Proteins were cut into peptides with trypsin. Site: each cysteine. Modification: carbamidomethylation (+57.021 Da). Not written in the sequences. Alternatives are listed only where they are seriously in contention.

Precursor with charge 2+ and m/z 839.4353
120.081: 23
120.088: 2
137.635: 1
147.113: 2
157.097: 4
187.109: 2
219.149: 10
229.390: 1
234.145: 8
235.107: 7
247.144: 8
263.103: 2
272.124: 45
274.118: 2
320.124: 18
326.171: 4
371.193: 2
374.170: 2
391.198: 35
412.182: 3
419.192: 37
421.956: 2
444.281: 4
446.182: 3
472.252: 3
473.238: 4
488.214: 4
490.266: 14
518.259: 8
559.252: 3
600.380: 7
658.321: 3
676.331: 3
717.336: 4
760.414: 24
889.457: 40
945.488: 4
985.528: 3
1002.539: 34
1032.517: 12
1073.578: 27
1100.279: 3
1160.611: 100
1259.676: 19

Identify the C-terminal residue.
K = lysine.

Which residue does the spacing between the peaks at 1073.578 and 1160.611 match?
Between the peaks lies a gap of 87.033, matching serine (S), for which the residue mass is 87.032.

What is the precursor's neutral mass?
With 1.00728 as the proton mass, (m/z − 1.00728) × 2 = 1676.856 Da.

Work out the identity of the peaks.
147.11 = y1 +K, 234.15 = y2 +S, 444.28 = y4 +PL, 600.38 = y5 +R, 760.41 = y6 +C, 889.46 = y7 +E, 1002.54 = y8 +I, 1073.58 = y9 +A, 1160.61 = y10 +S, 1259.68 = y11 +V, 157.10 = b2 +VG, 272.12 = b3 +D, 419.19 = b4 +F, 518.26 = b5 +V, 676.33 = b7 +SA, 658.32 = b7-H2O, 391.20 = a4, 490.27 = a5, 187.11 = int VS, 219.15 = int FV-CO, 235.11 = int DF-CO, 247.14 = int FV, 263.10 = int DF, 320.12 = int GDF, 446.18 = int ECR, 120.08 = imm. F

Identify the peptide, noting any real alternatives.
VGDFVSAIECRPLSK (confidence 0.99)

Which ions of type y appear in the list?
y1, y2, y4, y5, y6, y7, y8, y9, y10 and y11.